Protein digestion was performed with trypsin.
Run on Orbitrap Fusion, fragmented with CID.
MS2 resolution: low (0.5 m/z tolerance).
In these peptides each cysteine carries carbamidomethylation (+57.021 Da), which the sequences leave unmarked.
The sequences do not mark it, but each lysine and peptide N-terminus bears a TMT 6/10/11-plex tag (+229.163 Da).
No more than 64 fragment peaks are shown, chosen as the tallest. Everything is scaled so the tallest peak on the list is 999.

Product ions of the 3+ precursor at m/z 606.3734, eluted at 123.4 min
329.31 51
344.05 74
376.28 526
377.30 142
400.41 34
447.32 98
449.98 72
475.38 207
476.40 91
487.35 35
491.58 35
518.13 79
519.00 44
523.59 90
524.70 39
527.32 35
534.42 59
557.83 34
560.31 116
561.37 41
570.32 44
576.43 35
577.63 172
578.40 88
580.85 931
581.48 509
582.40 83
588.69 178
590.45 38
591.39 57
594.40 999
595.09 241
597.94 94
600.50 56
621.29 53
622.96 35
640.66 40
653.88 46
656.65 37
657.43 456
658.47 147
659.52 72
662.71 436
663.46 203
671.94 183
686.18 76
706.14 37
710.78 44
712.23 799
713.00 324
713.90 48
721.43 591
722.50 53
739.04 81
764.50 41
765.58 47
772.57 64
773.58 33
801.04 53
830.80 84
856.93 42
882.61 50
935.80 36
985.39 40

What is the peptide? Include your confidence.
RTALQVFDPLAK
Probability correct: 0.99

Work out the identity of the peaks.
376.28 = y1; 377.30 = y1 M+1; 447.32 = y2; 449.98 = b6^2; 487.35 = b2; 523.59 = b7^2; 560.31 = y3; 561.37 = y3 M+1; 580.85 = b8^2; 657.43 = y4; 658.47 = y4 M+1; 721.43 = b11^2; 772.57 = y5; 773.58 = y5 M+1

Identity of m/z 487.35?
m/z 487.35 = b2; the first 2 residues (RT), charge 1+.

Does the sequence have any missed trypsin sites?
The enzyme failed to cut after R1, giving a count of 1.